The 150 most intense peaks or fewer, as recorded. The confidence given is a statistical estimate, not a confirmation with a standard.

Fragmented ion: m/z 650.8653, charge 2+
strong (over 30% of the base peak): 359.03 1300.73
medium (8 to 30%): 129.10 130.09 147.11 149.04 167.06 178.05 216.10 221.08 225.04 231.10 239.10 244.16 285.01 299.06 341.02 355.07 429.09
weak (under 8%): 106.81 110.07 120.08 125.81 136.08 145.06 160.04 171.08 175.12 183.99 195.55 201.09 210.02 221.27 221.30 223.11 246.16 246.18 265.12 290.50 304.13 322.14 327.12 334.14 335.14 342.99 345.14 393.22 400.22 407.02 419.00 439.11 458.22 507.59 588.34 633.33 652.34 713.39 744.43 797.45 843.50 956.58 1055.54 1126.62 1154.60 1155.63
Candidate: SGAELVRPGTSVK
Conf.: confident
PTMs: none | Monoisotopic mass: 1299.7147 Da | Matched intensity: 18% | Precursor neutral mass: 1299.716 Da | Order not shown by the fragments: S1-G2, P8-S11
Identified fragments: 129.10 y1-H2O; 130.09 y1-NH3; 145.06 b2; 147.11 y1; 216.10 b3; 246.18 y2; 345.14 b4; 458.22 b5; 588.34 y6; 713.39 b7; 744.43 y7; 843.50 y8; 956.58 y9; 1055.54 b11

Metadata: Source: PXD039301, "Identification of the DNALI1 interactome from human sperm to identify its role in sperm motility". The analysed material came from Homo sapiens. Sample conditions: material: sperm; treatment: IgG control immunoprecipitation; extract: immunoprecipitate, in-gel digest. Enzyme: trypsin. Instrument of acquisition: Orbitrap Fusion. Note that fragments of known charge are reported as if singly charged.